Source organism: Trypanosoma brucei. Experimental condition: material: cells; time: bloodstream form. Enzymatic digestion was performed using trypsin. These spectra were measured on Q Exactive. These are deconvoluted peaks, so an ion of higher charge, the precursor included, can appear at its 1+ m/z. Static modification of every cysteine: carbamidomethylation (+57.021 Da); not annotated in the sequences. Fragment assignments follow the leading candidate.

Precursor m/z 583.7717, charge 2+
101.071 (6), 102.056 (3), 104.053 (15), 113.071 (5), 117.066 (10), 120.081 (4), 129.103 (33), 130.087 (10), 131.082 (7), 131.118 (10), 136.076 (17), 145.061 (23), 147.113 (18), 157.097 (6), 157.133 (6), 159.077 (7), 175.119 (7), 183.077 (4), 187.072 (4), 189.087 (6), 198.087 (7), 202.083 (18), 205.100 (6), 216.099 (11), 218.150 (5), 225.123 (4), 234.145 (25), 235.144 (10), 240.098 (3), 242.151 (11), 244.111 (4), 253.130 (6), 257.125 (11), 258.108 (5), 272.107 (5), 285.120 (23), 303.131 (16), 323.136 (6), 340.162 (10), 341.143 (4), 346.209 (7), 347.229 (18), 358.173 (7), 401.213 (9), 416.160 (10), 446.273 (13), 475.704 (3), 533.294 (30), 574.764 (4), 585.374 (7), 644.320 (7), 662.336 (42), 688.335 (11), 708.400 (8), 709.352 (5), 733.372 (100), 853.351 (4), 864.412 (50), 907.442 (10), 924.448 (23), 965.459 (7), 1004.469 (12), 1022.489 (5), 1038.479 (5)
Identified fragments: 147.113 = y1 +K, 234.145 = y2 +S, 347.229 = y3 +L, 533.294 = y5 +GE, 662.336 = y6 +E, 733.372 = y7 +A, 864.412 = y8 +M, 965.459 = y9 +T, 1022.489 = y10 +G, 145.061 = b2 +SG, 202.083 = b3 +G, 303.131 = b4 +T, 129.103 = y1-H2O, 130.087 = y1-NH3, 644.320 = y6-H2O, 1004.469 = y10-H2O, 285.120 = b4-H2O, 416.160 = b5-H2O, 117.066 = a2, 574.764 = prec-H2O++, 131.082 = internal GT-CO, 159.077 = internal GT, 187.072 = internal EG, 198.087 = internal GGT-H2O, 216.099 = internal GGT, 240.098 = internal AEG-H2O, 258.108 = internal AEG, 102.056 = Imm-E, 104.053 = Imm-M
Potential peptides: {"SGGTMAEGELSK": "secure"}
PTMs: none
Monoisotopic mass: 1165.5285 Da
Error: +0.3 ppm
Intensity explained: 66%
Bonds covered: 9 of 11
Protein: TRAF3-interacting protein 1 C-terminal domain-containing protein (Tb10.70.7880, Q38CJ3)
Location: 466-477
Species: Trypanosoma brucei
Observed mass: 1165.529 Da
Stretches of unproven order: S1-G2, G8-E9